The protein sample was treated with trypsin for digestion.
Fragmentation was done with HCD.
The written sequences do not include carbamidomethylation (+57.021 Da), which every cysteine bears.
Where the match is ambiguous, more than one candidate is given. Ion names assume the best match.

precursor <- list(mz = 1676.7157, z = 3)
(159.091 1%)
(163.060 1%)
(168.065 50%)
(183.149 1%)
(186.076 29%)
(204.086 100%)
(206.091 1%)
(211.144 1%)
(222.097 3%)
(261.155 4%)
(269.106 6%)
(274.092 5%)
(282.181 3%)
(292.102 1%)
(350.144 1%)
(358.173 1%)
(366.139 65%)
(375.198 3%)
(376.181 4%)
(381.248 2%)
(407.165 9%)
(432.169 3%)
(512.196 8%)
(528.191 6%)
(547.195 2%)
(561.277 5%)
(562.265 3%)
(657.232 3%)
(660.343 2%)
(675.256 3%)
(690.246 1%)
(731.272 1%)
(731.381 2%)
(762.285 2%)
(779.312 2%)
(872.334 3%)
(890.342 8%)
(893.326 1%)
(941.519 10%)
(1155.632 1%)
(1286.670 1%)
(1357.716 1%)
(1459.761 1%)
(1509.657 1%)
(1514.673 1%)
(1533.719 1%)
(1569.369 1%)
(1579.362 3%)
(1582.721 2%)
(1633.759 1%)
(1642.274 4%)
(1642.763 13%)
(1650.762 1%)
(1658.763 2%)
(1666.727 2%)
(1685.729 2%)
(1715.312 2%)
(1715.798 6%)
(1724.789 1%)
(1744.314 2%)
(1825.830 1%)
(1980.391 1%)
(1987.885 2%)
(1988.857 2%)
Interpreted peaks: -
Top candidate: no peptide assigned